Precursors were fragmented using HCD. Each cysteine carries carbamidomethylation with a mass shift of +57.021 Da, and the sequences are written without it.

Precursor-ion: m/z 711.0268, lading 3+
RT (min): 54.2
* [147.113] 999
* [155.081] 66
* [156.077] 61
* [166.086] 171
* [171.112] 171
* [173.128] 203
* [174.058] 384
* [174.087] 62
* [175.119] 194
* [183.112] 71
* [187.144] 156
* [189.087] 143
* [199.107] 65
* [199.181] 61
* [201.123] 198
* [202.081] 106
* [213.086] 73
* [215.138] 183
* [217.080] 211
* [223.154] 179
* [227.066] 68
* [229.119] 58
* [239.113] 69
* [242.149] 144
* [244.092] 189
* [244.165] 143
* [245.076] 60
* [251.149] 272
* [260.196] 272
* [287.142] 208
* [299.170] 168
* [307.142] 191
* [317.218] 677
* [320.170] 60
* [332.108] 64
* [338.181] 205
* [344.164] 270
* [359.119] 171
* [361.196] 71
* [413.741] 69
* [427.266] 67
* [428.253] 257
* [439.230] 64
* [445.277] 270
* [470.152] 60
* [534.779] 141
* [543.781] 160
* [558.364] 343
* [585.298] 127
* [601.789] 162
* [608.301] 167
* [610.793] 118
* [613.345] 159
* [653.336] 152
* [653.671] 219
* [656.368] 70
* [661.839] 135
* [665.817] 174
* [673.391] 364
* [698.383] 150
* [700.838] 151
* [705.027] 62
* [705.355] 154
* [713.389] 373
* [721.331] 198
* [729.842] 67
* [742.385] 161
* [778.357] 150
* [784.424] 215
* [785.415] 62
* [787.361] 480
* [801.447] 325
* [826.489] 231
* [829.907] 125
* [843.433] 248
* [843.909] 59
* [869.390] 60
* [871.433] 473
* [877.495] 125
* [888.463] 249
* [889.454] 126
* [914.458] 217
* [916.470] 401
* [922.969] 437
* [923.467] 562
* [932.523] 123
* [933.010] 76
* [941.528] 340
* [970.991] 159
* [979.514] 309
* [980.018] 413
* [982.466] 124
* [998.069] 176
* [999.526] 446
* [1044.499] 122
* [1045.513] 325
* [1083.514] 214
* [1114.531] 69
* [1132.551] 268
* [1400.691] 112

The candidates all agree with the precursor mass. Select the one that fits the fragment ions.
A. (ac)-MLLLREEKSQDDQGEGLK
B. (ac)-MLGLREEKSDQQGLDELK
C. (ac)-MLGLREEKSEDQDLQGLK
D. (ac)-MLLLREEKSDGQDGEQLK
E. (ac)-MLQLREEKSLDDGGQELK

C, (ac)-MLGLREEKSEDQDLQGLK. b and y ions matched to peaks: 7 for A, 14 for B, 25 for C, 6 for D and 6 for E.

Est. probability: 99%
Fragment annotation:
147.113 → y_1
260.196 → y_2
317.218 → y_3
445.277 → y_4
558.364 → y_5
673.391 → y_6
801.447 → y_7
916.470 → y_8
1045.513 → y_9
1132.551 → y_10
922.969 → y_16^2
979.514 → y_17^2
174.058 → b_1
287.142 → b_2
344.164 → b_3
613.345 → b_5
742.385 → b_6
871.433 → b_7
999.526 → b_8
543.781 → b_9^2
608.301 → b_10^2
665.817 → b_11^2
729.842 → b_12^2
787.361 → b_13^2
843.909 → b_14^2
427.266 → y_4-H2O
428.253 → y_4-NH3
656.368 → y_6-NH3
784.424 → y_7-NH3
1114.531 → y_10-H2O
914.458 → y_16-NH3^2
970.991 → y_17-NH3^2
439.230 → b_4-H2O
534.779 → b_9-H2O^2
721.331 → b_12-NH3^2
778.357 → b_13-H2O^2
843.433 → a_7
705.027 → p-H2O^3
705.355 → p-NH3^3
171.112 → int. LG
189.087 → int. SE-CO
201.123 → int. DL-CO
217.080 → int. SE
227.066 → int. ED-H2O
229.119 → int. DL
242.149 → int. LQ
244.092 → int. DQ
245.076 → int. ED
299.170 → int. LQG
332.108 → int. SED
359.119 → int. DQD
923.467 → y_16^2 13C
980.018 → y_17^2 13C